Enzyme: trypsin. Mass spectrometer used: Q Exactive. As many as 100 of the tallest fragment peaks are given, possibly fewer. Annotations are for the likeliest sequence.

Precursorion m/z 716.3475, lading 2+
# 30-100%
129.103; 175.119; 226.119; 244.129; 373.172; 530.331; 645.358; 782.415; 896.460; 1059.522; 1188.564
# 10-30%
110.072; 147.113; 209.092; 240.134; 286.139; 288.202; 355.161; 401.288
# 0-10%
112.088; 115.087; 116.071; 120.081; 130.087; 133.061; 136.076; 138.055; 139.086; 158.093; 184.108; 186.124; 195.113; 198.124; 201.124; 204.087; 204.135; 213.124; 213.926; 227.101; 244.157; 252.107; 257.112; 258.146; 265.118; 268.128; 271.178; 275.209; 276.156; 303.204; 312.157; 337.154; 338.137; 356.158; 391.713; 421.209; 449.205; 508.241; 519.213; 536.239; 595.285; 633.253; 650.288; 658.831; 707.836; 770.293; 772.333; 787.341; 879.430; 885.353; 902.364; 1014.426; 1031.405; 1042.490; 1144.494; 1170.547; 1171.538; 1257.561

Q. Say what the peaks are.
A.
mz,ion
110.07,H immonium
112.09,R-17 immonium
136.08,Y immonium
158.09,y1-17
175.12,y1
226.12,b2-18
227.10,b2-17
240.13,internal KE-18
244.13,b2
252.11,internal NH
258.15,internal KE
271.18,y2-17
288.20,y2
355.16,b3-18
373.17,b3
391.71,y6(2+)
401.29,y3
421.21,internal KEY
508.24,a4
519.21,b4-17
530.33,y4
536.24,b4
633.25,b5-17
645.36,y5
658.83,y10(2+)
707.84,precursor-17(2+)
782.42,y6
787.34,b6
879.43,y7-17
896.46,y7
902.36,b7
1031.41,b8
1042.49,y8-17
1059.52,y8
1144.49,b9
1170.55,y9-18
1171.54,y9-17
1188.56,y9

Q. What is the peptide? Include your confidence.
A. DKEYNHDEIIR 99%